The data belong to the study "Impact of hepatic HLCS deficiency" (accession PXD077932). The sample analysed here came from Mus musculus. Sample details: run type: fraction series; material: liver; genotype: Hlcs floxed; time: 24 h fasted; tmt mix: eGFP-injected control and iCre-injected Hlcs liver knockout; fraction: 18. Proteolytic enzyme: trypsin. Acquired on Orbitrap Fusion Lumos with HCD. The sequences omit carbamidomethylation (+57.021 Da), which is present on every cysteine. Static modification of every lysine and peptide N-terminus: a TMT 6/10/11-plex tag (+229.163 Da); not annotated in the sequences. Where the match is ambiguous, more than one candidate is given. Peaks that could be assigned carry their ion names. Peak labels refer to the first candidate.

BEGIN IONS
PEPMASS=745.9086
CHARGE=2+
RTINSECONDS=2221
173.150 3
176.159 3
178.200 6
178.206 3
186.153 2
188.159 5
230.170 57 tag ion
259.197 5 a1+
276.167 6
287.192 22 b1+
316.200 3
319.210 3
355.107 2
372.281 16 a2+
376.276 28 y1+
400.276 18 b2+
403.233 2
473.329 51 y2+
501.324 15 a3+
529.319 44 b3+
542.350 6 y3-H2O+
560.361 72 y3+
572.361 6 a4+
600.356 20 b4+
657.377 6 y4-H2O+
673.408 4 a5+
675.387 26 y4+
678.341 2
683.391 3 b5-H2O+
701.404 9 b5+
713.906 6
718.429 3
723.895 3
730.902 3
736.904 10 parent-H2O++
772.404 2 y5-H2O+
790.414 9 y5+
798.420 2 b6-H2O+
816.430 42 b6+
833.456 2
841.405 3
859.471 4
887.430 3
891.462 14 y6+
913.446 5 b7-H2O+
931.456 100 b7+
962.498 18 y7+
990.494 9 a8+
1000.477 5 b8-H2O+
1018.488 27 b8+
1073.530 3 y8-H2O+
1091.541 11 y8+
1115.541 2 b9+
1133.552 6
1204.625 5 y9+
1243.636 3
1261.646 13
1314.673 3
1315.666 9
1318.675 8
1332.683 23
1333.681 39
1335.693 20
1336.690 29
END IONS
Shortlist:
1. GLEATDDSPK - secure
Chemical formula: C58[13C]8H109N13[15N]2O23
Calculated mass: 1489.8030 Da
Mass error: -0.2 ppm
Explained intensity: 75%
Bonds covered: 9 of 9
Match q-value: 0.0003
Taxon: Mus musculus
Order taken from the database: none